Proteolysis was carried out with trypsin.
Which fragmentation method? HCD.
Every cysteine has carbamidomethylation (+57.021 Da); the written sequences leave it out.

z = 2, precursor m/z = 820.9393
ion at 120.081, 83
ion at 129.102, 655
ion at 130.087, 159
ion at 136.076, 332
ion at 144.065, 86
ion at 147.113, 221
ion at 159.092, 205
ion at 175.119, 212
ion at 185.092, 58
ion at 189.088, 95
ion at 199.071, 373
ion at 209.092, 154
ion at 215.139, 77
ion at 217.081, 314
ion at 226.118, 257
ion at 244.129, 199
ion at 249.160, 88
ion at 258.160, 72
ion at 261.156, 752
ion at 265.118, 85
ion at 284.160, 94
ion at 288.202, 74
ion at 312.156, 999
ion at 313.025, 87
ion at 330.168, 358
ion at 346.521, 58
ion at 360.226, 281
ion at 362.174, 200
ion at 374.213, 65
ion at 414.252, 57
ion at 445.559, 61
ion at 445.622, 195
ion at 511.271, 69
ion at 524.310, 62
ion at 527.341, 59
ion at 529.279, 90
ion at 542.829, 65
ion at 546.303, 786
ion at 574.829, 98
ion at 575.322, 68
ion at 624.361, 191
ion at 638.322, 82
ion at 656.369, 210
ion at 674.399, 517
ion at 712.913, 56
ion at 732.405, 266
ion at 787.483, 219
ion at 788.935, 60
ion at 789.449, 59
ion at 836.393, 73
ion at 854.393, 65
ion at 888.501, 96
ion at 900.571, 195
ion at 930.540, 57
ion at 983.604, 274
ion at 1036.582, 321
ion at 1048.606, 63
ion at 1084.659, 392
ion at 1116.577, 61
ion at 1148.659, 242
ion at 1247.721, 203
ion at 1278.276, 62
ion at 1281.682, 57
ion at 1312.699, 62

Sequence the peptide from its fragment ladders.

Since the precursor at m/z 820.9393 has charge 2+, its neutral mass is 1639.864 Da.

In the y series, reading runs from the C-terminus and begins at water plus a proton (19.018):
y1 147.113: +128.095 = K
y2 261.156: +114.043 = N
y3 360.226: +99.070 = V
y4 546.303: +186.077 = W
y5 674.399: +128.096 = K
y6 787.483: +113.084 = L/I
y7 900.571: +113.088 = L/I
y9 1148.659: +248.088 = possibly M(+15.99) + T
Step from the last y ion to MH+: 492.21 = an unread stretch

b ladder, starting at 1.007 for a proton, read from the N-terminus:
b2 217.081: +216.074 = possibly D + T, or E + S
b3 330.168: +113.087 = L/I
b? 854.393: +524.225 = an unread stretch

From b 330.168, y 1148.659 and the neutral mass: 163.05 = Y

What the steps support is <216.074>LY<248.088>LLKWVNK; they leave the rest open. Any L could be I.

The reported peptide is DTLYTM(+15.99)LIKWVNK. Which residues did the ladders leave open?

216.074: DT, 216.075 by calculation
248.088: TM(+15.99), 248.083 by calculation
Total: 1639.864 Da calculated, 1639.864 Da from the precursor.

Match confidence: 0.99
Ion assignments: 129.102 y_1-H2O; 130.087 y_1-NH3; 136.076 immonium Y; 147.113 y_1; 159.092 immonium W; 189.088 a_2; 199.071 b_2-H2O; 215.139 int TL; 217.081 b_2; 244.129 y_2-NH3; 261.156 y_2; 265.118 int YT; 312.156 b_3-H2O; 330.168 b_3; 360.226 y_3; 362.174 int TM(+15.99)L; 374.213 int M(+15.99)LI; 414.252 int KWV; 524.310 y_8 2+; 529.279 y_4-NH3; 542.829 y_9-CH4SO 2+; 546.303 y_4; 574.829 y_9 2+; 624.361 y_10-CH4SO 2+; 656.369 y_10 2+; 674.399 y_5; 712.913 y_11 2+; 787.483 y_6; 836.393 b_7-H2O; 854.393 b_7; 900.571 y_7; 983.604 y_8-CH4SO; 1084.659 y_9-CH4SO; 1148.659 y_9; 1247.721 y_10-CH4SO